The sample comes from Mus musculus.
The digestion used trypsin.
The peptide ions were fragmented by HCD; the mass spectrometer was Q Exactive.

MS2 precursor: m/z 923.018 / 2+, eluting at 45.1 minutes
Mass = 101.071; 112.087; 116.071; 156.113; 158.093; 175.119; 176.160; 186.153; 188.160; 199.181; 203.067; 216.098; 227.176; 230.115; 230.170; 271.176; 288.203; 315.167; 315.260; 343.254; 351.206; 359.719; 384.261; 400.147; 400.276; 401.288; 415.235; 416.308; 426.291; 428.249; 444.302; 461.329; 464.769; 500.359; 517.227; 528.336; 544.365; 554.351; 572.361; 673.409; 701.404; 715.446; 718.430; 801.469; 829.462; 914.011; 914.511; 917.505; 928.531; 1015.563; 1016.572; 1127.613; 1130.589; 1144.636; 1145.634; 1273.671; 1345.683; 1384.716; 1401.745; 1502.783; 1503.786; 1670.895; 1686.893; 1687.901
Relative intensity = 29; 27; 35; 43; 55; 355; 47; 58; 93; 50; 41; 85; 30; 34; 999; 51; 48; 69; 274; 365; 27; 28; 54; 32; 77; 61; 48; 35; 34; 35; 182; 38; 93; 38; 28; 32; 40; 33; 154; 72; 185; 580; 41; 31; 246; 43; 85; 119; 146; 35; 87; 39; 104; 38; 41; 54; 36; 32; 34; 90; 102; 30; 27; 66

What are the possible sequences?
(+229.16)-LTQEQVSDSQVLIR, 99%

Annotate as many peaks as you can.
230.17 → intact tag
715.45 → y6
343.25 → b1
175.12 → y1
315.26 → a1
829.46 → b5
701.40 → b4
444.30 → b2
572.36 → b3
928.53 → b6
917.51 → y8
1130.59 → b8
1503.79 → y13 isotope
1502.78 → y13
1016.57 → y9
216.10 → internal SQ
914.51 → precursor-17^2
673.41 → a4
315.17 → internal QVS
401.29 → y3
158.09 → y1-17
384.26 → y3-17
1273.67 → y11
271.18 → y2-17
199.18 → internal LI-28
288.20 → y2
914.01 → precursor-18^2
1145.63 → y10 isotope
203.07 → internal SD
544.37 → a3
1127.61 → y10-17
1144.64 → y10
500.36 → y4
1345.68 → b10
1015.56 → b7
416.31 → a2
428.25 → internal SQVL
230.12 → internal TQ
426.29 → b2-18
1401.75 → y12
554.35 → b3-18
1384.72 → y12-17
801.47 → a5
227.18 → internal LI
101.07 → Q immonium
112.09 → R-17 immonium

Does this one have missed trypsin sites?
None.

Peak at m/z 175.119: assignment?
The ion y1 accounts for m/z 175.119: the last residue (R), charge 1+.